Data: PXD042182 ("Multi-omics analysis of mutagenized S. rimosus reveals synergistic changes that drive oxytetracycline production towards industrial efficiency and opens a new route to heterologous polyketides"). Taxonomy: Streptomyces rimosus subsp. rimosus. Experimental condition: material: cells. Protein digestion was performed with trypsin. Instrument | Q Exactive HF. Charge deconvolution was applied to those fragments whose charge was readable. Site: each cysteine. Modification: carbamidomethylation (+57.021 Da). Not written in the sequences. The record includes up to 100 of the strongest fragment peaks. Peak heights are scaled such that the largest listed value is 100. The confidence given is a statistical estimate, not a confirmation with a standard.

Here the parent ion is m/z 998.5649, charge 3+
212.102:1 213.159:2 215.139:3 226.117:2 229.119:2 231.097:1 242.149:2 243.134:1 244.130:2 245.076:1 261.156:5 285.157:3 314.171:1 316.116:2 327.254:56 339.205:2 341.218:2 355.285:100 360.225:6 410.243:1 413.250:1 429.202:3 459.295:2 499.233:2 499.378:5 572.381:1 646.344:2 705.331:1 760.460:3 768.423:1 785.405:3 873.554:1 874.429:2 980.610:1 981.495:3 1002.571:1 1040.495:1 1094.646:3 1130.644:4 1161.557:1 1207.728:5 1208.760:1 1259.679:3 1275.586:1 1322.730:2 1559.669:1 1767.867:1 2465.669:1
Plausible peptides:
1) VIQAGSSKPLLIIAEDVEGEALSTLVVNK (probable)
Elemental formula: C133H229N33O44
Precursor error: +1.1 ppm
Matched intensity: 15%
Backbone bonds with an ion: 12 of 28
Precursor neutral mass: 2992.673 Da
Order taken from the database: V1-I2, A4-L11, I13-V17, G19-A21, S23-T24, N28-K29
Annotation: 360.23 y3; 261.16 y2; 1207.73 b12; 1130.64 y11; 1259.68 y12; 760.46 y7; 1094.65 b11; 341.22 b3; 459.30 y4; 213.16 b2; 244.13 y2-NH3; 873.55 y8; 572.38 y5